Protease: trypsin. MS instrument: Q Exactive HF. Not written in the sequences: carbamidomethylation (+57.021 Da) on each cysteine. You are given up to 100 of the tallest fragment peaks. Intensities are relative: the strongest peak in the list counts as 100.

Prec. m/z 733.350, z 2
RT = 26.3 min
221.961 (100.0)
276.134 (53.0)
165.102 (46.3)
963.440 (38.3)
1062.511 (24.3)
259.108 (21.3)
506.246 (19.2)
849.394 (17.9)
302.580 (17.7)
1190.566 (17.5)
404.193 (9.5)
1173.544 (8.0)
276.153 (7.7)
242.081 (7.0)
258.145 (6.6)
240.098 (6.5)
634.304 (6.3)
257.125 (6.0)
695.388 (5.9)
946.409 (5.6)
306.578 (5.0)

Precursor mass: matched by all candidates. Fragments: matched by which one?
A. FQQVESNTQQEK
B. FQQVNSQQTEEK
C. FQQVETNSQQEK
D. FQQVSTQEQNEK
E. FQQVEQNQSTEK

Answer: B
Matched b and y ions: 6 for A, 8 for B, 6 for C, 6 for D and 6 for E.

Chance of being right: 0.99
Assigned peaks: y2 (276.153) | y4 (506.246) | y5 (634.304) | y7 (849.394) | y8 (963.440) | y9 (1062.511) | b2 (276.134) | b3 (404.193) | y2-H2O (258.145) | y8-NH3 (946.409) | y10-NH3 (1173.544) | b2-NH3 (259.108) | int QQ (257.125)